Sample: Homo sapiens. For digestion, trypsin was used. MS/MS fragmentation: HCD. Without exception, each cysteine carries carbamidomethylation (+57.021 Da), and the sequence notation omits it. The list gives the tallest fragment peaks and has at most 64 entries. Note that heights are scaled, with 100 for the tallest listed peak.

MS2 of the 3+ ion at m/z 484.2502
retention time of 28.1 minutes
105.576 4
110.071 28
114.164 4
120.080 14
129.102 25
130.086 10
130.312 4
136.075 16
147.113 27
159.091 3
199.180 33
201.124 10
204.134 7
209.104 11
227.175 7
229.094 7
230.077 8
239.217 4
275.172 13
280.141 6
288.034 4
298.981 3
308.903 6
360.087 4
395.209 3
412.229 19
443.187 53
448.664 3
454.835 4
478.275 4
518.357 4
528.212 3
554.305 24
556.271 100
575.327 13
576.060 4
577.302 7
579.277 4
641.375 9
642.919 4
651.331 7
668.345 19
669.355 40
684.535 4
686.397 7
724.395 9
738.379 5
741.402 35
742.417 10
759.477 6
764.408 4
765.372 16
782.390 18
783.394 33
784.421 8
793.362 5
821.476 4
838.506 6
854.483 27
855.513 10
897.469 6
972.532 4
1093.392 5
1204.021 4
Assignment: [+42.0106]-REDLLNNAAHAGK
ID confidence: firm, 99%
Modifications: acetylation on the N-terminus; Formula: C60H99N21O21; Theoretical neutral mass: 1449.7324 Da; Mass error: -2.5 ppm; Intensity explained: 59%; From protein: 4-aminobutyrate aminotransferase, mitochondrial (ABAT, P80404); Protein positions: 401-413; Observed mass: 1449.729 Da
Assignments:
105.576 4 ?
110.071 28 imm. H
114.164 4 ?
120.080 14 ?
129.102 25 y1-H2O
130.086 10 y1-NH3
130.312 4 ?
136.075 16 ?
147.113 27 y1
159.091 3 ?
199.180 33 internal LL-CO
201.124 10 ?
204.134 7 y2
209.104 11 internal AH
227.175 7 internal LL
229.094 7 internal NN
230.077 8 ?
239.217 4 ?
275.172 13 y3
280.141 6 internal AAH
288.034 4 ?
298.981 3 ?
308.903 6 ?
360.087 4 ?
395.209 3 ?
412.229 19 y4
443.187 53 b3
448.664 3 ?
454.835 4 ?
478.275 4 ?
518.357 4 ?
528.212 3 ?
554.305 24 y6
556.271 100 b4
575.327 13 ?
576.060 4 ?
577.302 7 ?
579.277 4 ?
641.375 9 ?
642.919 4 ?
651.331 7 ?
668.345 19 y7
669.355 40 b5
684.535 4 ?
686.397 7 ?
724.395 9 ?
738.379 5 ?
741.402 35 ?
742.417 10 ?
759.477 6 ?
764.408 4 ?
765.372 16 ?
782.390 18 y8
783.394 33 b6
784.421 8 ?
793.362 5 ?
821.476 4 ?
838.506 6 ?
854.483 27 ?
855.513 10 ?
897.469 6 ?
972.532 4 ?
1093.392 5 ?
1204.021 4 ?